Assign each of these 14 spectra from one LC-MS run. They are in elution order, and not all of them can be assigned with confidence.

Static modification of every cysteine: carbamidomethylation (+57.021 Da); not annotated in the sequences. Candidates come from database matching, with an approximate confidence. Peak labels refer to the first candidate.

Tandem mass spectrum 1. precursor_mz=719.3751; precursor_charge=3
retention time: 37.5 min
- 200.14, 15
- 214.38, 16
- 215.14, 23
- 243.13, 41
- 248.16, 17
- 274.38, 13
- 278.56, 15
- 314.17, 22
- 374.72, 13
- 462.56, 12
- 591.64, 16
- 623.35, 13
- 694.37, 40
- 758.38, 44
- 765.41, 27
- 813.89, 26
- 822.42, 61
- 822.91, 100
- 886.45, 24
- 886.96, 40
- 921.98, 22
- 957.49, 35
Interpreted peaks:
758.38,y(13)²⁺
822.42,y(14)²⁺ +Q
886.45,y(15)²⁺ +K
921.98,y(16)²⁺ +A
957.49,y(17)²⁺ +A
243.13,b(2) +LE
314.17,b(3) +A
813.89,y(14)-NH3²⁺
623.35,b(6)-H2O
215.14,a(2)
200.14,internal-AK
822.91,y(14)²⁺ iso1
886.96,y(15)²⁺ iso1
Ranked matches: {"LEAAKQE[Methyl]AANVAEELRPM[Oxidation]R": "long shot, 10%", "LEAAKQEAANVAEE[Methyl]LRPM[Oxidation]R": "long shot, 10%", "LEAAKQEAANVAE[Methyl]ELRPM[Oxidation]R": "long shot, 10%", "LEAAKQEAANVAEELR[Methyl]PM[Oxidation]R": "long shot, 5%", "none of these": "likely, 65%"}
The site of the modification is ambiguous.
Neutral mass: 2155.103 Da

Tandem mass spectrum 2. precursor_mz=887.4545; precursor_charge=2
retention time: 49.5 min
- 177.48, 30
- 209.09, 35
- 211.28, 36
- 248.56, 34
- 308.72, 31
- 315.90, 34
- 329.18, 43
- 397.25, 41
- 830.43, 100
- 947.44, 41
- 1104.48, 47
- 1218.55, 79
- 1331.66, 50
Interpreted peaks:
830.43,y(7)
1218.55,y(10) +NCN
1331.66,y(11) +I
329.18,b(3) +QSL
Ranked matches: {"QSLLINCNPETNTLR as its M+1 isotope": "likely, 80%", "none of these": "long shot, 20%"}
Neutral mass: 1772.894 Da (M+1 peak)

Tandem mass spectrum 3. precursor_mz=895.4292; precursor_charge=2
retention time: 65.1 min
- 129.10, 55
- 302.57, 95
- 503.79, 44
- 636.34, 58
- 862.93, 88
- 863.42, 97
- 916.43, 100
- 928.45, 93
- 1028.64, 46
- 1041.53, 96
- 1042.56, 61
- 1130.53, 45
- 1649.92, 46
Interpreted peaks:
636.34,y(5)
928.45,y(7) +YE
1041.53,y(8) +L
Ranked matches: {"LEDM[Oxidation]DKLYELFSNR as its M+1 isotope": "toss-up, 60%", "none of these": "toss-up, 40%"}
Neutral mass: 1788.844 Da (M+1 peak)

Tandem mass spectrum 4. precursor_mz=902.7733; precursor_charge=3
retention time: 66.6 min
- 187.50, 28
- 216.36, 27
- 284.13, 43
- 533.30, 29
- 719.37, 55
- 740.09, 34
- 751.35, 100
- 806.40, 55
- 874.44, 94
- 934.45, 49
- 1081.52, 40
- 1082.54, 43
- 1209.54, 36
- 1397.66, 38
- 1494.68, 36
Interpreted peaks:
533.30,y(5)
719.37,y(7) +GE
806.40,y(8) +S
934.45,y(9) +Q
1081.52,y(10) +F
1397.66,b(13)
284.13,internal-PAD
Ranked matches: {"AEWGTLHFTAPADVQFQSGEASTVR as its M+1 isotope": "very likely, 90%"}
Modified residues: none; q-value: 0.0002; Source protein: Glutaminase (ASPBRDRAFT_144716, A0A1L9UWQ1); Taxon: Aspergillus brasiliensis; Neutral mass: 2705.298 Da (M+1 peak)

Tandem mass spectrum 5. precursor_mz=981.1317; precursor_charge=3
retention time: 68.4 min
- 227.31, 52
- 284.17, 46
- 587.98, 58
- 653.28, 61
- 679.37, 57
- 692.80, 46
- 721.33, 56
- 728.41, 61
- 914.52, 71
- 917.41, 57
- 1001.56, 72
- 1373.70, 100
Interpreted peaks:
914.52,y(8)
1001.56,y(9) +S
1373.70,y(12) +GEW
653.28,b(11)²⁺
Ranked matches: {"KEDSKSEEDWAYVGEWSVEEPTVLK as its M+1 isotope": "toss-up, 60%", "none of these": "toss-up, 40%"}
Neutral mass: 2940.373 Da (M+1 peak)

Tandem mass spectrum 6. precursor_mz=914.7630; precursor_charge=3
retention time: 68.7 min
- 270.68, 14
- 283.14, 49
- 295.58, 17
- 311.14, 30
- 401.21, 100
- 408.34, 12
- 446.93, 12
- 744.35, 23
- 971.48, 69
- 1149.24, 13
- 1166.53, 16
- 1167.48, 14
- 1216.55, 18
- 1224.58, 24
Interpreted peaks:
401.21,y(3) +PER
744.35,y(6) +DID
971.48,y(9) +GAV
1166.53,y(21)²⁺
311.14,b(2) +FY
1224.58,b(10)
283.14,a(2)
Ranked matches: {"FYVTDDDRIVCASEVGAVDIDPER as its M+1 isotope": "very likely, 90%"}
Modified residues: only the fixed ones; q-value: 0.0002; Source protein: Glutamate synthase [NADH] (ASPBRDRAFT_195651, A0A1L9UMR5); Taxon: Aspergillus brasiliensis; Neutral mass: 2741.267 Da (M+1 peak)

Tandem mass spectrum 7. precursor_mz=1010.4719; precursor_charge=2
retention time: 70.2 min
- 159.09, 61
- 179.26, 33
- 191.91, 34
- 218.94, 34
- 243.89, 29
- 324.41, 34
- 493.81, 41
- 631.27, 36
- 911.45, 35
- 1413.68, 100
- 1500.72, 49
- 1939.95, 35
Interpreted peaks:
911.45,y(8)
1413.68,y(12)
1500.72,y(13) +S
159.09,imm. W
Ranked matches: {"GSSWTSPYELDSSSIQFK as its M+1 isotope": "toss-up, 60%", "none of these": "toss-up, 40%"}
Neutral mass: 2018.929 Da (M+1 peak)

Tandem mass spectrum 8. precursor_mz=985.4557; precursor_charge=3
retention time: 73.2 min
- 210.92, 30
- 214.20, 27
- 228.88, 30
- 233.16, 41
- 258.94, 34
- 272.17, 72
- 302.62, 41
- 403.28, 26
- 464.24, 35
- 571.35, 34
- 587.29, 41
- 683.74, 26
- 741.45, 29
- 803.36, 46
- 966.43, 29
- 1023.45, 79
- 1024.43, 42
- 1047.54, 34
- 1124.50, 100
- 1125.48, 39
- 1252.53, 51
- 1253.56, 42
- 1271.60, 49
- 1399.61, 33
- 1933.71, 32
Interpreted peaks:
272.17,y(2) +PR
587.29,y(4) +WE
803.36,y(6) +SE
966.43,y(7) +Y
1023.45,y(8) +G
1124.50,y(9) +T
1252.53,y(10) +Q
1399.61,y(11) +F
571.35,b(5)
741.45,b(7) +GL
1271.60,b(12)
Ranked matches: {"KLTDIGLGDDQDPDAFQTGYSEWEPR as its M+1 isotope": "very likely, 90%"}
Modified residues: none; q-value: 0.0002; Source protein: Sulfite reductase [NADPH] subunit beta (ASPBRDRAFT_78793, A0A1L9U588); Taxon: Aspergillus brasiliensis; Neutral mass: 2953.345 Da (M+1 peak)

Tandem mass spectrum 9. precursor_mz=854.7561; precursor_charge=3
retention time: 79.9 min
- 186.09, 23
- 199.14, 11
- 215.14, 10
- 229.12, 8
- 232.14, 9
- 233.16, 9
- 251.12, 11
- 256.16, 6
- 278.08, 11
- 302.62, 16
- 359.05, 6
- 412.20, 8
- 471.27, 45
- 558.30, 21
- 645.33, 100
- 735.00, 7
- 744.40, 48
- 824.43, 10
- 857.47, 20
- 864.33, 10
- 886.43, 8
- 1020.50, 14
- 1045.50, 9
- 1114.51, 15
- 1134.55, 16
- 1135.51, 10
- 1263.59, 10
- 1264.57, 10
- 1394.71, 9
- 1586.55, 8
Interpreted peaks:
232.14,y(2) +GR
471.27,y(5) +PAA
558.30,y(6) +S
645.33,y(7) +S
744.40,y(8) +V
857.47,y(9) +L
1020.50,y(10) +M[Dioxidation]
1134.55,y(11) +N
1263.59,y(12) +E
186.09,b(2) +GQ
824.43,b(9)-H2O
215.14,internal-TI
229.12,internal-DL
278.08,internal-NM[Dioxidation]
Ranked matches: {"GQLGASNTITQDLENM[Dioxidation]LVSSPAAGR": "toss-up, 40%", "none of these": "toss-up, 60%"}
Neutral mass: 2561.246 Da

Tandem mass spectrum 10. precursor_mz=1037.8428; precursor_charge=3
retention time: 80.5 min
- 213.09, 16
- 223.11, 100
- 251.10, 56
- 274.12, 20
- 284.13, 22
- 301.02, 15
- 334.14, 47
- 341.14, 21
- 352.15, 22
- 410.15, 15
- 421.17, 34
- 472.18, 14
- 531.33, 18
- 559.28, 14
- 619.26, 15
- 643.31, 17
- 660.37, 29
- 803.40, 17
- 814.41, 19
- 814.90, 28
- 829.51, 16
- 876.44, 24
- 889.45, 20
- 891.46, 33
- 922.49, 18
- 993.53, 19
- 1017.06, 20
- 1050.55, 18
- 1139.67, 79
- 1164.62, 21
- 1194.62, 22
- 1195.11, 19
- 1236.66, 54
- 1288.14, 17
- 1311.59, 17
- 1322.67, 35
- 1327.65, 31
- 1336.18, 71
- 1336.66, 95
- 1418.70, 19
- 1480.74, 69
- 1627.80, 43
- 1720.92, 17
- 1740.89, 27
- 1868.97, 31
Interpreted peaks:
531.33,y(4)
660.37,y(5) +E
922.49,y(7) +YV
993.53,y(8) +A
1050.55,y(9) +G
1164.62,y(10) +N
1322.67,y(12) +GT
1480.74,y(14) +GT
1627.80,y(15) +F
814.41,y(15)²⁺
1740.89,y(16) +I
1868.97,y(18) +GA
1194.62,y(23)²⁺
1336.18,y(26)²⁺ +PGE
251.10,b(2) +SY
352.15,b(3) +T
1327.65,y(26)-NH3²⁺
334.14,b(3)-H2O
421.17,b(4)-H2O
223.11,a(2)
284.13,internal-PGE
Ranked matches: {"SYTSPGETGTFLGAIFGTGTNGAYVEKLDR as its M+2 isotope": "near certain, 99%"}
Modified residues: none; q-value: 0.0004; Source protein: Phosphotransferase (ASPBRDRAFT_129535, A0A1L9UE40); Taxon: Aspergillus brasiliensis; Neutral mass: 3110.507 Da (M+2 peak)

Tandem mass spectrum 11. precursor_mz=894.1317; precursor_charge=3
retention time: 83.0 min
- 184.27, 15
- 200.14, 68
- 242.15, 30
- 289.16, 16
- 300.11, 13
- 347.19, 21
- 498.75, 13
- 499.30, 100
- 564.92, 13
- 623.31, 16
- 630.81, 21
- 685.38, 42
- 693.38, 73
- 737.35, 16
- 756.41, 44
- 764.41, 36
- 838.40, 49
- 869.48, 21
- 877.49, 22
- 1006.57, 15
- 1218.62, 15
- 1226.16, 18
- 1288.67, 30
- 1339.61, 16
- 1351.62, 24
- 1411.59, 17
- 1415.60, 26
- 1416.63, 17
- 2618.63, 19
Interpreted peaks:
289.16,y(2) +NR
499.30,y(4) +PL
685.38,y(5) +W
756.41,y(6) +A
869.48,y(7) +I
1288.67,y(10) +YQQ
737.35,b(7)
838.40,b(8) +T
630.81,b(12)-H2O²⁺
242.15,internal-QI
Ranked matches: {"HVAEATQTPLETLYQQIAWPLNR as its M+1 isotope": "very likely, 90%"}
Modified residues: none; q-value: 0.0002; Source protein: Eukaryotic translation initiation factor 2 subunit alpha (ASPBRDRAFT_38217, A0A1L9UW80); Taxon: Aspergillus brasiliensis; Neutral mass: 2679.373 Da (M+1 peak)

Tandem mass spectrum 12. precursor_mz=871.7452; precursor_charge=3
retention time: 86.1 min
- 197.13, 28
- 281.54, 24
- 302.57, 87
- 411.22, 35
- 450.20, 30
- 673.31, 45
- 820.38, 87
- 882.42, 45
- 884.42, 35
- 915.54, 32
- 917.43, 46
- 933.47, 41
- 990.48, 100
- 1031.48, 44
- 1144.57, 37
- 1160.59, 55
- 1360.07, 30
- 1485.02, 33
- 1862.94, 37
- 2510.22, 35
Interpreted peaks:
411.22,y(3) +TYK
673.31,y(5) +FD
820.38,y(6) +F
933.47,y(7) +I
990.48,y(8) +G
1160.59,y(10) +GL
884.42,y(15)²⁺
197.13,internal-PV
Ranked matches: {"ATQGPVFGSTDN[Deamidated]FEGLGIFFDTYK as its M+1 isotope": "likely, 70%", "ATQ[Deamidated]GPVFGSTDNFEGLGIFFDTYK as its M+1 isotope": "long shot, 15%", "none of these": "long shot, 15%"}
Source protein: L-type lectin-like domain-containing protein (ASPBRDRAFT_405786, A0A1L9UXJ8); Taxon: Aspergillus brasiliensis; Neutral mass: 2612.214 Da (M+1 peak)

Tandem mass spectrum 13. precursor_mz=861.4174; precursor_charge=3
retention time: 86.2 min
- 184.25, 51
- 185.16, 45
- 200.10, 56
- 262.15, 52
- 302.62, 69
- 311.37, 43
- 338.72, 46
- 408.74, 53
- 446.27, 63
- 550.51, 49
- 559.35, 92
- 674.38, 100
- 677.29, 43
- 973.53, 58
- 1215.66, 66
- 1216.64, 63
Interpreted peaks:
262.15,y(2) +SR
446.27,y(4) +AL
559.35,y(5) +L
674.38,y(6) +D
973.53,y(8) +LW
1215.66,y(10) +LE
200.10,b(3) +AGA
Ranked matches: {"AGAVDVDFSNQTCLELWDLALSR as its M+2 isotope": "toss-up, 60%", "AGAVDVDFSN[Deamidated]QTCLELWDLALSR as its M+1 isotope": "long shot, 25%", "AGAVDVDFSNQ[Deamidated]TCLELWDLALSR as its M+1 isotope": "long shot, 5%"}
Deamidation and a 13C precursor both add about 1 Da.
Source protein: Protein transport protein SEC31 (ASPBRDRAFT_39048, A0A1L9UYA8); Taxon: Aspergillus brasiliensis; Neutral mass: 2581.230 Da (M+2 peak)

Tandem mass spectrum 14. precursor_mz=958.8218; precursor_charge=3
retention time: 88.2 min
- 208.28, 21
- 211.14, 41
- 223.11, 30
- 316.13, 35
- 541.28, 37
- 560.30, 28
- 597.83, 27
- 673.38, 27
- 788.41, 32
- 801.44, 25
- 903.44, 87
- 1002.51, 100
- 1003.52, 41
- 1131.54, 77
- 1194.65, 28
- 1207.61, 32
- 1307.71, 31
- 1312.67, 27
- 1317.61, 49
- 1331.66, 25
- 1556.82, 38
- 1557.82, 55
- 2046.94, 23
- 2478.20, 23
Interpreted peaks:
673.38,y(6)
788.41,y(7) +D
903.44,y(8) +D
1002.51,y(9) +V
1131.54,y(10) +E
1317.61,y(11) +W
1207.61,y(20)²⁺
1312.67,y(22)²⁺ +PI
560.30,b(5)
1331.66,b(11)
1557.82,b(13) +LL
223.11,a(2)
211.14,internal-PI
316.13,internal-WE
Ranked matches: {"YSPIVQ[Deamidated]ELRDELLWEVDDLDQAVK": "likely, 80%", "none of these": "long shot, 20%"}
Neutral mass: 2873.444 Da

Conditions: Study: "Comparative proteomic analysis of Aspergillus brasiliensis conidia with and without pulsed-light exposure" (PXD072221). Material from Aspergillus brasiliensis CBS 101740 was analysed. The sample: strain: CBS 101740; material: conidia; treatment: untreated control; dose: 0 J/cm2. Proteins were cut into peptides with trypsin. MS instrument: Q Exactive HF.